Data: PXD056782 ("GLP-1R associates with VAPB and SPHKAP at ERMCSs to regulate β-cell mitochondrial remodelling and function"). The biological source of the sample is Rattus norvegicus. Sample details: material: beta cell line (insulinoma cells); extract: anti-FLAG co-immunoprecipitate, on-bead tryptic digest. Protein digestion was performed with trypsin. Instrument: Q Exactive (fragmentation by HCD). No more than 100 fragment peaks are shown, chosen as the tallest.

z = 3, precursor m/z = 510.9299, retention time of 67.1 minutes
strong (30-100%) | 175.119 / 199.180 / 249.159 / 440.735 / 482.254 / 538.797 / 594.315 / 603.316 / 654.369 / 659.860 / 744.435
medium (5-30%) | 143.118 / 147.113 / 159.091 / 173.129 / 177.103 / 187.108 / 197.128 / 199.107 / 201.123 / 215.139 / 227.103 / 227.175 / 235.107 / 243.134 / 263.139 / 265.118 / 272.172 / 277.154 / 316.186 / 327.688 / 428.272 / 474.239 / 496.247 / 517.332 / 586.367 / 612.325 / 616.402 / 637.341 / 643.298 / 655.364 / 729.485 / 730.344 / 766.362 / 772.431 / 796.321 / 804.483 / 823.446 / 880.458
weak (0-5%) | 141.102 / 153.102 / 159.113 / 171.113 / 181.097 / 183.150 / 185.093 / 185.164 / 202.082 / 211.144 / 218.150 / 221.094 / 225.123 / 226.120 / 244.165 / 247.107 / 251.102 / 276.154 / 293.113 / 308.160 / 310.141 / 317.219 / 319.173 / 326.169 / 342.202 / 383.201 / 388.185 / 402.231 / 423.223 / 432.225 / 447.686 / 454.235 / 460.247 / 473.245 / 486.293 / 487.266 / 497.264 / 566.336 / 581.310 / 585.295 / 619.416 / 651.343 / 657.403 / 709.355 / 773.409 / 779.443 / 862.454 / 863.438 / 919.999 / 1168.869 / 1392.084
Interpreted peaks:
* 147.113 = y1 +K
* 276.154 = y2 +E
* 423.223 = y3 +F
* 651.343 = y5 +LD
* 326.169 = y5++
* 709.355 = y12++
* 227.175 = b2 +LL
* 880.458 = b8
* 440.735 = b8++
* 497.264 = b9++ +L
* 199.180 = a2
Putative peptide: LLTTIGKDLDFEK with a calcium ion in place of two protons (+37.947 Da); the site is not settled, 85%
Precursor neutral mass: 1529.768 Da